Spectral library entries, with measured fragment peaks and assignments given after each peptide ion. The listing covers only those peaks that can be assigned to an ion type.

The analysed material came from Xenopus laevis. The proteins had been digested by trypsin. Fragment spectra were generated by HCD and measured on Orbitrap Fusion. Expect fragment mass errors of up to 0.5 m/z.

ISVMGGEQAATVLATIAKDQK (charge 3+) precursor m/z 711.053
129.12 | 40% y(1)-H2O
147.12 | 21% y(1)
173.21 | 31% a(2)
183.14 | 28% b(2)-H2O
201.07 | 45% b(2)
275.17 | 27% y(2)
282.12 | 47% b(3)-H2O
300.08 | 20% b(3)
372.18 | 11% y(3)-H2O
390.26 | 17% y(3)
514.31 | 19% b(11)-H2O 2+
518.33 | 19% y(4)
589.26 | 25% y(5)
665.20 | 14% b(14) 2+ or y(13) 2+
702.39 | 18% y(6)
729.52 | 26% y(14) 2+
794.07 | 13% y(15) 2+
803.44 | 26% y(7)
822.70 | 27% y(16) 2+
851.22 | 100% y(17) 2+
874.38 | 37% y(8)
916.80 | 87% y(18) 2+
966.30 | 30% y(19) 2+
987.55 | 40% y(9)
1009.84 | 25% y(20) 2+
1086.53 | 26% y(10)
1087.61 | 16% y(10) M+1
1187.69 | 36% y(11)
1258.67 | 24% y(12)
1329.78 | 18% y(13)
1330.82 | 17% y(13) M+1
Confidence: almost certain, 99%

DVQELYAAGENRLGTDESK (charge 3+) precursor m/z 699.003
129.12 | 31% y(1)-H2O
136.04 | 38% immonium Y
147.15 | 19% y(1)
187.09 | 100% a(2)
215.07 | 29% b(2)
217.11 | 25% y(2)-NH3
234.18 | 29% y(2)
343.16 | 17% b(3)
345.12 | 9% y(3)-H2O
363.15 | 9% y(3)
472.23 | 17% b(4)
478.27 | 7% y(4)
510.25 | 9% y(9) 2+
603.35 | 23% y(11) 2+
639.11 | 43% y(12) 2+
674.50 | 64% y(13) 2+
756.03 | 99% y(14) 2+
812.57 | 37% y(15) 2+
877.12 | 45% y(16) 2+
941.33 | 31% y(17) 2+
1019.39 | 14% y(9)
1130.69 | 7% y(10)-H2O
1148.62 | 12% y(10)
1149.60 | 9% y(10) M+1
1205.60 | 11% y(11)
1276.75 | 15% y(12)
1347.71 | 13% y(13)
1348.69 | 14% y(13) M+1
Confidence: almost certain, 99%

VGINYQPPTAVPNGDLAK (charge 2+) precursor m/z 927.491
136.11 | 5% immonium Y
270.09 | 6% b(3)
367.14 | 9% b(4)-NH3
384.15 | 13% b(4)
385.19 | 4% b(4) M+1
519.25 | 9% a(5)
547.27 | 10% b(5)
590.44 | 19% y(12) 2+
657.41 | 5% b(6)-H2O
658.30 | 13% b(6)-NH3
675.30 | 6% b(6)
714.30 | 56% y(7)
715.29 | 26% y(7) M+1
813.39 | 6% y(8)
849.38 | 7% y(16) 2+
884.57 | 5% y(9)
985.45 | 3% y(10)
1082.55 | 12% y(11)
1083.49 | 9% y(11) M+1
1161.66 | 6% y(12)-H2O
1162.62 | 7% y(12)-NH3
1163.55 | 3% y(12)-NH3 M+1
1179.59 | 100% y(12)
1290.70 | 10% y(13)-NH3
1291.66 | 7% y(13)-NH3 M+1
Confidence: almost certain, 99%